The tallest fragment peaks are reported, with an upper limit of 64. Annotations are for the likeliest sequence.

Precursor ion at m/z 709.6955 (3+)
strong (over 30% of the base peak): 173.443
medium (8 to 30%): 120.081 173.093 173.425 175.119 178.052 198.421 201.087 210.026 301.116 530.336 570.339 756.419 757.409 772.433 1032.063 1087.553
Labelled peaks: y1+ +R (175.12), y4+ +ELL (530.34), y6+ +NQ (772.43), y9+ +NSN (1087.55), b2+ +AE (201.09), a2+ (173.09)
Proposed peptide: AEIGQAIEEVNSNNQELLR
Match confidence: probable, 90%
Elemental formula: C88H147N27O34
Error: +2.0 ppm
Matched intensity: 26%
Bonds covered: 5 of 18
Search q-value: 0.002
Source protein: Kinesin-like protein KIFC3 (Kifc3, O35231)
Residues: 403-421
Residues the ladder does not order: A1-E2, I3-V10, N11-N13, N14-Q15, E16-L18

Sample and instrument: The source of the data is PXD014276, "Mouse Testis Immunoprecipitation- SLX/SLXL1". Sample origin: Mus musculus. Experimental condition: material: testis lysate; treatment: SLX/SLXL1 antibody immunoprecipitation. Digestion of the proteins employed trypsin. Fragmentation method: HCD.